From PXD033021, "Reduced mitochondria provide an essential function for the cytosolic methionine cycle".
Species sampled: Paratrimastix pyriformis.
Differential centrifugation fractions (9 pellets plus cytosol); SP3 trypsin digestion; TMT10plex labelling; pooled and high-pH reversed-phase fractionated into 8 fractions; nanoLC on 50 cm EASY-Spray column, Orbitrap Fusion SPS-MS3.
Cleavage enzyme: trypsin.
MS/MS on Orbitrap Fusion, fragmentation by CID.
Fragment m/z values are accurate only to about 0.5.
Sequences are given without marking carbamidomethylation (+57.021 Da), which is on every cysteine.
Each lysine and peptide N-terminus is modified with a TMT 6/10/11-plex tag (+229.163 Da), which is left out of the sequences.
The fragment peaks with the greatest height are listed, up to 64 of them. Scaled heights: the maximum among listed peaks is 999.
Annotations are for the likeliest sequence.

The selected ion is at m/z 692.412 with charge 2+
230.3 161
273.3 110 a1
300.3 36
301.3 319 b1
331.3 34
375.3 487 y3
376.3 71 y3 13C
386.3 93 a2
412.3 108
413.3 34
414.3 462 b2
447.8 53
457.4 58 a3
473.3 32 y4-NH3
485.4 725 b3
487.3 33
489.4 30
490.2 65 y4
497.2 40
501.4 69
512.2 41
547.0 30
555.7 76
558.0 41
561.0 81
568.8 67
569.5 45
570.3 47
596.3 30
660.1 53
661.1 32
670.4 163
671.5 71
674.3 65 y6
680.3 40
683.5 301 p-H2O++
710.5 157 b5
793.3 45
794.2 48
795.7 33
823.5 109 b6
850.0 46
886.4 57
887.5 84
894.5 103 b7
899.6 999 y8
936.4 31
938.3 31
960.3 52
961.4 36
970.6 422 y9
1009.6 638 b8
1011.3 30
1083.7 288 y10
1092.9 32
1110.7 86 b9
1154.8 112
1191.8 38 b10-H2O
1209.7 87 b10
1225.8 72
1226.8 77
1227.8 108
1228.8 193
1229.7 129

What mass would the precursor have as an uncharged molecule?
1382.809 Da, i.e. (m/z − 1.00728) × 2.

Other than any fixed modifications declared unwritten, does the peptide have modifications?
No, there is none to report.

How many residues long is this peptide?
Number of residues: 11.

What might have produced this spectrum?
ALAPQLADTVR
P(correct): 99%

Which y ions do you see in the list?
y3, y4, y6, y8, y9 and y10.

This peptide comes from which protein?
WASH complex subunit 5 (PAPYR_7328, A0ABQ8UDC0), residues 892 to 902.

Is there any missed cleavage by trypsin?
There are none.